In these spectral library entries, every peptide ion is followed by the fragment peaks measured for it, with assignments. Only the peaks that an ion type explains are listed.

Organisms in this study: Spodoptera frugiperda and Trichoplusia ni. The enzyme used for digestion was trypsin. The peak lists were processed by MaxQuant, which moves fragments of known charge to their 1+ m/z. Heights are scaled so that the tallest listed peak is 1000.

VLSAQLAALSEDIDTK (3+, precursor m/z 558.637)
129.102 | 162 (y1-H2O)
130.087 | 132 (y1-NH3)
147.113 | 190 (y1)
173.092 | 202 (y3-H2O^2+)
185.165 | 230 (a2)
213.160 | 119 (b2)
248.161 | 275 (y2)
287.135 | 97 (internal SAQ)
363.189 | 131 (y3)
400.219 | 75 (internal LSAQ)
476.273 | 85 (y4)
499.286 | 154 (b5)
591.297 | 143 (y5)
612.377 | 127 (b6)
683.413 | 107 (b7)
754.448 | 108 (b8)
807.376 | 1000 (y7)
920.456 | 296 (y8)
991.500 | 412 (y9)
1062.532 | 197 (y10)
Reliability: confident

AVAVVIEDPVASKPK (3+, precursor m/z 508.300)
129.102 | 122 (y1-H2O)
143.118 | 1000 (a2)
147.113 | 34 (y1)
169.133 | 38 (internal PV-CO)
171.113 | 819 (b2)
185.165 | 402 (internal VI-CO)
197.129 | 59 (internal PV)
213.160 | 177 (internal VI)
215.139 | 49 (internal IE-CO)
216.135 | 36 (internal SK)
242.151 | 262 (b3)
243.133 | 46 (internal IE)
244.165 | 154 (y2)
245.079 | 37 (internal ED)
270.181 | 256 (internal VAV)
313.226 | 57 (a4)
341.219 | 73 (b4)
358.162 | 126 (internal IED)
363.734 | 119 (y7^2+)
372.259 | 49 (y3)
459.290 | 45 (y4)
483.293 | 60 (internal PVASK)
530.327 | 237 (y5)
542.307 | 57 (y10^2+)
726.452 | 735 (y7)
841.481 | 310 (y8)
970.521 | 801 (y9)
1083.605 | 443 (y10)
1182.673 | 357 (y11)
1352.774 | 112 (y13)
Reliability: confident

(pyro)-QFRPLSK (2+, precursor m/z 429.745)
129.103 | 304 (y1-H2O)
130.087 | 247 (y1-NH3)
147.113 | 263 (y1)
216.135 | 82 (y2-H2O)
231.113 | 86 (a2)
234.145 | 223 (y2)
398.181 | 39 (b3-NH3)
415.209 | 518 (b3)
444.282 | 87 (y4)
495.234 | 40 (b4-NH3)
512.263 | 81 (b4)
597.351 | 549 (a5)
625.347 | 493 (b5)
684.385 | 359 (a6)
694.370 | 155 (b6-H2O)
712.379 | 389 (b6)
858.481 | 1000 (precursor)
Reliability: confident